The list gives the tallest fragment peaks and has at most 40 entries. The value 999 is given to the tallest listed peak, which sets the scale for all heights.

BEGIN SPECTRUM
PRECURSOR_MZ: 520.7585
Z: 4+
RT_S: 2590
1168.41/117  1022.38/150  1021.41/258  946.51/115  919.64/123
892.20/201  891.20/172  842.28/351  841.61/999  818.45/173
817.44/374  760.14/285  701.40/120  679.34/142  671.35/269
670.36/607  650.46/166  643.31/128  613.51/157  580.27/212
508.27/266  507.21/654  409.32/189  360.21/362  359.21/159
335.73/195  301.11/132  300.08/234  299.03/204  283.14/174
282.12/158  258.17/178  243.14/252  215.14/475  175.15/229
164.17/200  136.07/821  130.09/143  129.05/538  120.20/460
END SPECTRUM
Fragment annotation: 120.20 -> immonium F | 136.07 -> immonium Y | 175.15 -> y1 | 215.14 -> a2 | 243.14 -> b2 | 282.12 -> b3-H2O | 283.14 -> b3-NH3 | 300.08 -> b3 | 335.73 -> y5^2 | 360.21 -> y3 | 409.32 -> y6^2 | 507.21 -> y4 | 508.27 -> y4 M+1 | 580.27 -> y9-NH3^2 or y9-H2O^2 | 613.51 -> y15^3 | 670.36 -> y5 | 671.35 -> y5 M+1 | 760.14 -> y12^2 | 817.44 -> y6 | 818.45 -> y6 M+1 | 841.61 -> y13^2 | 891.20 -> y14^2 | 919.64 -> y15^2 | 946.51 -> y7
First choice: IEGVYARDETEFYFGKR
Confidence: 99%
Matched intensity: 71% | Bond coverage: 10 of 16 | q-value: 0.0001 | Observed mass: 2079.005 Da | Order not shown by the fragments: I1-E2, A6-T10, G15-K16

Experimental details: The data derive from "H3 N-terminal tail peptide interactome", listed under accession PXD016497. Source organism: Xenopus laevis. Conditions of this sample: material: egg extract; extract: biotinylated H3.3 N-terminal tail peptide pull-down, streptavidin beads. Digestion enzyme: trypsin. How were the spectra acquired? On Orbitrap Fusion, using HCD. Fragment tolerance: 0.5 m/z.